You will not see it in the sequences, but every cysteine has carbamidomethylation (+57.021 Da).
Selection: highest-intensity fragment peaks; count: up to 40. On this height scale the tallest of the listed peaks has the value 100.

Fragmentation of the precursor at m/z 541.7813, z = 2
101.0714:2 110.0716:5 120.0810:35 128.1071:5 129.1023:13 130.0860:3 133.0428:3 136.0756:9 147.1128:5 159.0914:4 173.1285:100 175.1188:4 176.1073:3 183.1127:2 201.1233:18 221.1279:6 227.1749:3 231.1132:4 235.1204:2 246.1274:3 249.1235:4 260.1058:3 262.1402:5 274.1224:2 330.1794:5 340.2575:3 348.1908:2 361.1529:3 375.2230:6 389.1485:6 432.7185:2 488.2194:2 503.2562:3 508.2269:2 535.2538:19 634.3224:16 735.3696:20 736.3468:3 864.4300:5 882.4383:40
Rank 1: SIFTVCLDK
Match confidence: confident
Modified residues: only the fixed ones | Formula: C48H79N11O15S | Theoretical neutral mass: 1081.5478 Da | Bonds covered: 7 of 8 | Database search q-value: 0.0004 | Source protein: Carnitine O-acetyltransferase (Crat, P47934) | Taxon: Mus musculus | Measured neutral mass: 1081.548 Da
Peaks accounted for:
120.0810 → Imm-F
129.1023 → y1-H2O
130.0860 → y1-NH3
133.0428 → Imm-C(cam)
147.1128 → y1
173.1285 → a2
183.1127 → b2-H2O
201.1233 → b2
221.1279 → FT-CO internal
231.1132 → FT-H2O internal
246.1274 → CL-CO internal
249.1235 → FT internal
260.1058 → VC internal
262.1402 → y2
274.1224 → CL internal
330.1794 → b3-H2O
348.1908 → b3
361.1529 → TVC internal
375.2230 → y3
389.1485 → CLD internal
432.7185 → y7-H2O++
488.2194 → VCLD internal
535.2538 → y4
634.3224 → y5
735.3696 → y6
864.4300 → y7-H2O
882.4383 → y7

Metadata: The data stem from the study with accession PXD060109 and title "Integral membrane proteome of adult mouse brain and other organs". The sample under study is from Mus musculus. Recorded for this sample: genotype: wild type; material: heart; extract: integral membrane fraction (carbonate-extracted); time: adult. The proteins were cleaved with trypsin.